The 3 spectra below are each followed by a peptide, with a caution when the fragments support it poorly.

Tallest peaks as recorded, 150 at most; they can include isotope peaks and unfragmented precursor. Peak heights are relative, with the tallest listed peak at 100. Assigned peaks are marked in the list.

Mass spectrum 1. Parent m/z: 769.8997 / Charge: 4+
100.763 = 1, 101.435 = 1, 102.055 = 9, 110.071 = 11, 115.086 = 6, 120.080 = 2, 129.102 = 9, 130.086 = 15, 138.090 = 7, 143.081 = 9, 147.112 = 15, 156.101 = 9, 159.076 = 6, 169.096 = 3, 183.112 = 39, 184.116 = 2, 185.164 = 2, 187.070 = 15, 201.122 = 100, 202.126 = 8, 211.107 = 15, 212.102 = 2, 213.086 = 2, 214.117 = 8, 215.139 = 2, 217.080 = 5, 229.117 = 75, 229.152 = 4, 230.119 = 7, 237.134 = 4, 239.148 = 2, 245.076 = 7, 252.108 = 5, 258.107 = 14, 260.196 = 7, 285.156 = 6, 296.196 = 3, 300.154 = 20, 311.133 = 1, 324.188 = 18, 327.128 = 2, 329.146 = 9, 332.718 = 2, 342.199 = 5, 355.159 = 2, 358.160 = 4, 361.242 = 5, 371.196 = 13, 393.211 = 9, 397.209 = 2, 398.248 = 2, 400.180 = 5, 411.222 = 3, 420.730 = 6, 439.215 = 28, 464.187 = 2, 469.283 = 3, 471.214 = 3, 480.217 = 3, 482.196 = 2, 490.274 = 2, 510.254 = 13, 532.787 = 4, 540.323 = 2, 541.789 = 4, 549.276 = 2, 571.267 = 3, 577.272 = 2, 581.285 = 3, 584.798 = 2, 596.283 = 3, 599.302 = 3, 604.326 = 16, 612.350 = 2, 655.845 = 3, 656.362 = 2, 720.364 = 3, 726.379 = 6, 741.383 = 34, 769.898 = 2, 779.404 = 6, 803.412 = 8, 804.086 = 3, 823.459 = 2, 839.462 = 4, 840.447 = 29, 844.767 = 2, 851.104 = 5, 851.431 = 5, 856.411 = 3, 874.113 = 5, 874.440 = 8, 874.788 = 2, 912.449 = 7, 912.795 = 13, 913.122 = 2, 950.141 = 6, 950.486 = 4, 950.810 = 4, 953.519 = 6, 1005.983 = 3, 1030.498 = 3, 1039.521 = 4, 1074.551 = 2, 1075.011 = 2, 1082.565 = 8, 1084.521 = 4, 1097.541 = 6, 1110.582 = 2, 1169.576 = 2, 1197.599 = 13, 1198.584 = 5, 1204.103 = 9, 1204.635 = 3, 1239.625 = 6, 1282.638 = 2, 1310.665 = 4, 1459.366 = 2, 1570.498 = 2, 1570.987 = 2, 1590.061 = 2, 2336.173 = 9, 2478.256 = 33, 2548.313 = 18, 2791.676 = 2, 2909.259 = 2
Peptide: none found

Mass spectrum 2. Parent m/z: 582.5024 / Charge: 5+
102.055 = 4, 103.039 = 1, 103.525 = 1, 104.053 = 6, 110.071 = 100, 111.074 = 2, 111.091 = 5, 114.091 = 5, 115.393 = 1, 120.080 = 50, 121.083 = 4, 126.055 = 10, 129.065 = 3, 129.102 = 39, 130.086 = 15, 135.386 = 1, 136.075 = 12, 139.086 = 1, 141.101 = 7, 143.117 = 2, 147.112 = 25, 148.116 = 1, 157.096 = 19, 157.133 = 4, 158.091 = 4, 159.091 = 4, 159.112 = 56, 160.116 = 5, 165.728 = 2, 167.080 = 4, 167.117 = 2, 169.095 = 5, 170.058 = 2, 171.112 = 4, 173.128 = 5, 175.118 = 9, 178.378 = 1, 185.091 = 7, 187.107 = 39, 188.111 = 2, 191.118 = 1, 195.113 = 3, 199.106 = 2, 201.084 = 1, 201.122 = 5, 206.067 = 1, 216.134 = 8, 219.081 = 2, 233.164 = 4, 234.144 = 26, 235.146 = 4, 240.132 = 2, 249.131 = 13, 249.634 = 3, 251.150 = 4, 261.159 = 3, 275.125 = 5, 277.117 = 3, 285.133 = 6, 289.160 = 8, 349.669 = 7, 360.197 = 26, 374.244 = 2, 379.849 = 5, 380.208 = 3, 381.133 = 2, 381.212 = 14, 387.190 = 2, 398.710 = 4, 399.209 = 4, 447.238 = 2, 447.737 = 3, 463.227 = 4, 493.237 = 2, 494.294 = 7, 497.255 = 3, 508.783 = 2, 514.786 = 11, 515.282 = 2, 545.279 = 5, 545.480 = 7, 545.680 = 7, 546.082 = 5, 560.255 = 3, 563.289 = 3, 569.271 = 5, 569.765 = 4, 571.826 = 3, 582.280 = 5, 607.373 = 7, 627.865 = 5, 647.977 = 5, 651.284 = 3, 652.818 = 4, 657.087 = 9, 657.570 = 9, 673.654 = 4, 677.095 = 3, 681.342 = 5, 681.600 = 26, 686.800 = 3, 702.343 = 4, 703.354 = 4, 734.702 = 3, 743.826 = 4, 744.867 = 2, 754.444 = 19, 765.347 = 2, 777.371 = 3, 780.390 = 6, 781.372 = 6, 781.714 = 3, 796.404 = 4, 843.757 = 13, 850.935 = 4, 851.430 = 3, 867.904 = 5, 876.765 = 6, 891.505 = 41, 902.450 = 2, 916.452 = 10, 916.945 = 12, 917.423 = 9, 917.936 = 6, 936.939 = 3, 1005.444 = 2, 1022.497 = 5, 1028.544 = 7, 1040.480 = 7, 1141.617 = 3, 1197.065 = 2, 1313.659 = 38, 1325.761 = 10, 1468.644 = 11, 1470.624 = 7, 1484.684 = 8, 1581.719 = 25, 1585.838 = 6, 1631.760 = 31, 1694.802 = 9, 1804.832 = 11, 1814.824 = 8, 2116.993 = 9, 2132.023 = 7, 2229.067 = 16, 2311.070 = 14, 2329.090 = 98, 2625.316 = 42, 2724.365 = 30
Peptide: no reliable match

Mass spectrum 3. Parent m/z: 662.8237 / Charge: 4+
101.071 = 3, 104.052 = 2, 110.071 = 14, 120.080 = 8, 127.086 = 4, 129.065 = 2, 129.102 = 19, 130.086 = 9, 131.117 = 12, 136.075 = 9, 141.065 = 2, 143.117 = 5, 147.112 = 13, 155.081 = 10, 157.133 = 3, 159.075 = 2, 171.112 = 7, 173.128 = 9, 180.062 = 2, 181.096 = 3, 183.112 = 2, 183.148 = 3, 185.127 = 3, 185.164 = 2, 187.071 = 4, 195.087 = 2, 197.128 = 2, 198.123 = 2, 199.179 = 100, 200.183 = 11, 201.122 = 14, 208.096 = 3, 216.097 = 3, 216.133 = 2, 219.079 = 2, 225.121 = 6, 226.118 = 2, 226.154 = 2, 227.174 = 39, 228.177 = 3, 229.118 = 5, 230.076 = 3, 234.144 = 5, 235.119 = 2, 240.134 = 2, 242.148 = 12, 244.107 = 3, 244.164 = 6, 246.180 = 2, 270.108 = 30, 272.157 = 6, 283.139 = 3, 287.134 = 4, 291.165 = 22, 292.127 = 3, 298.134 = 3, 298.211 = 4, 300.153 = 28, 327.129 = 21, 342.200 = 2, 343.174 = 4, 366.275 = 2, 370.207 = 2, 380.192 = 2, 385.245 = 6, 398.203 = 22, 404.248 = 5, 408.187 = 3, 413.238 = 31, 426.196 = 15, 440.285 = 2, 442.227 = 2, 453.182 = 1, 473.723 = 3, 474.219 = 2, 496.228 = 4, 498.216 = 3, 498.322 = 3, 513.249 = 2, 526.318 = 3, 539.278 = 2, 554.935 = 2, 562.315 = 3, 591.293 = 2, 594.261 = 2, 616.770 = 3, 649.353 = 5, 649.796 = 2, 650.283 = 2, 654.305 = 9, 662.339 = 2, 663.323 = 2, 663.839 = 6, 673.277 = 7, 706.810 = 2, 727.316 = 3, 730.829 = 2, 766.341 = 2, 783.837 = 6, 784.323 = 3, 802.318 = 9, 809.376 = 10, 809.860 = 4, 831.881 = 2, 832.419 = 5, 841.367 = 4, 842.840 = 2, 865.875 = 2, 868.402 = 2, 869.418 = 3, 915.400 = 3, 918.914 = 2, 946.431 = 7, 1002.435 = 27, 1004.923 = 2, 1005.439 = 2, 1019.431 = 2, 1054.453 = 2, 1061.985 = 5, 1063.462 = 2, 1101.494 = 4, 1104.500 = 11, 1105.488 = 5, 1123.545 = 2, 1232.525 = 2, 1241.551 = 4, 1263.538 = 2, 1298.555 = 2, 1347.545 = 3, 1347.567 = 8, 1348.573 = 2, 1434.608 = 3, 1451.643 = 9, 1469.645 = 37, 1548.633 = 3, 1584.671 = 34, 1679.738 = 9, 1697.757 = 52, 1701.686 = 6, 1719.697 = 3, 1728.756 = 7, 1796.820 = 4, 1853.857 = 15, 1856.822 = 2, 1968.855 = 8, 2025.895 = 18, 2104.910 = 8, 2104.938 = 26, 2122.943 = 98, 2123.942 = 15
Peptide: unidentified

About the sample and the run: Proteolysis: trypsin. The data come from Q Exactive. Fragments with a clear isotope pattern were recalculated as singly charged ions.